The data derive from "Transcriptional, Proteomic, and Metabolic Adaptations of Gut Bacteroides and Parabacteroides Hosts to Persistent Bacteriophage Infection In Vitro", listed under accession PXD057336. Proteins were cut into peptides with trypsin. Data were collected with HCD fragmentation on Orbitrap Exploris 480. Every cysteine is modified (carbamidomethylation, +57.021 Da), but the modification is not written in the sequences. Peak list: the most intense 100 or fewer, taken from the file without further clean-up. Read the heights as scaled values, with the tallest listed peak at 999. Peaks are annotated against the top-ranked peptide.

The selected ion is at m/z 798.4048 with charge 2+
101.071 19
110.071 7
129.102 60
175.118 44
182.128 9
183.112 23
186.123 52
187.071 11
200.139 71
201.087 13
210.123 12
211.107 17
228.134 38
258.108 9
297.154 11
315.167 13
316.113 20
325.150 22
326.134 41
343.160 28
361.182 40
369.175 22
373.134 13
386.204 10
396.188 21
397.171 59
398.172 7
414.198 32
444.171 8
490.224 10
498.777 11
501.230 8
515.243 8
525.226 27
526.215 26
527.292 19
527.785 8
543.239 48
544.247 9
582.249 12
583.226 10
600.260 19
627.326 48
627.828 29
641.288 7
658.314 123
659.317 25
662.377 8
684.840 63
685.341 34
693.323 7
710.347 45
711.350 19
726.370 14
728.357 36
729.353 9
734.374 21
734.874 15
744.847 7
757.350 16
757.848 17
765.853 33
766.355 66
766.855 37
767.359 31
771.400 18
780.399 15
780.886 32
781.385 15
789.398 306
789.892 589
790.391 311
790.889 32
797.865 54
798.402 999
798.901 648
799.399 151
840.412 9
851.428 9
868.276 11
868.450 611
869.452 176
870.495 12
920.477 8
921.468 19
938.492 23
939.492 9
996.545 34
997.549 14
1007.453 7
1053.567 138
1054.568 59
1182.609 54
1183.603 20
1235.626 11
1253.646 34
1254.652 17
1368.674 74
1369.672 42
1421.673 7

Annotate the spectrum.
175.118 -> y(1) +R, 361.182 -> y(3) +GE, 490.224 -> y(4) +E, 658.314 -> y(6) +PA, 771.400 -> y(7) +L, 386.204 -> y(7)²⁺, 868.450 -> y(8) +P, 996.545 -> y(9) +K, 498.777 -> y(9)²⁺, 1053.567 -> y(10) +G, 527.292 -> y(10)²⁺, 1182.609 -> y(11) +E, 1253.646 -> y(12) +A, 627.326 -> y(12)²⁺, 1368.674 -> y(13) +D, 684.840 -> y(13)²⁺, 734.374 -> y(14)²⁺ +V, 228.134 -> b(2) +QV, 343.160 -> b(3) +D, 414.198 -> b(4) +A, 543.239 -> b(5) +E, 600.260 -> b(6) +G, 728.357 -> b(7) +K, 938.492 -> b(9) +PL, 1235.626 -> b(12) +PAE, 641.288 -> y(6)-NH3, 851.428 -> y(8)-NH3, 210.123 -> b(2)-H2O, 211.107 -> b(2)-NH3, 325.150 -> b(3)-H2O, 326.134 -> b(3)-NH3, 396.188 -> b(4)-H2O, 397.171 -> b(4)-NH3, 525.226 -> b(5)-H2O, 526.215 -> b(5)-NH3, 582.249 -> b(6)-H2O, 710.347 -> b(7)-H2O, 920.477 -> b(9)-H2O, 921.468 -> b(9)-NH3, 101.071 -> a(1), 200.139 -> a(2), 315.167 -> a(3), 515.243 -> a(5), 789.398 -> precursor-H2O²⁺, 789.892 -> precursor-NH3²⁺, 798.402 -> precursor²⁺, 186.123 -> int. GK, 187.071 -> int. DA, 201.087 -> int. AE, 258.108 -> int. AEG, 316.113 -> int. DAE, 373.134 -> int. DAEG, 398.172 -> b(4)-NH3 isotope, 544.247 -> b(5) isotope, 627.828 -> y(12)²⁺ isotope, 659.317 -> y(6) isotope, 685.341 -> y(13)²⁺ isotope, 711.350 -> b(7)-H2O isotope, 734.874 -> y(14)²⁺ isotope, 790.391 -> precursor-NH3²⁺ isotope, 790.889 -> precursor-NH3²⁺ 2nd isotope, 798.901 -> precursor²⁺ isotope, 799.399 -> precursor²⁺ 2nd isotope, 869.452 -> y(8) isotope, 939.492 -> b(9) isotope, 997.549 -> y(9) isotope, 1054.568 -> y(10) isotope, 1183.603 -> y(11) isotope, 1254.652 -> y(12) isotope, 1369.672 -> y(13) isotope

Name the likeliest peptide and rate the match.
{"QVDAEGKPLPAEGER": "near certain"}

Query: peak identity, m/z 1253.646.
Assignment for m/z 1253.646: y(12), i.e. the last 12 residues (AEGKPLPAEGER), charge 1+.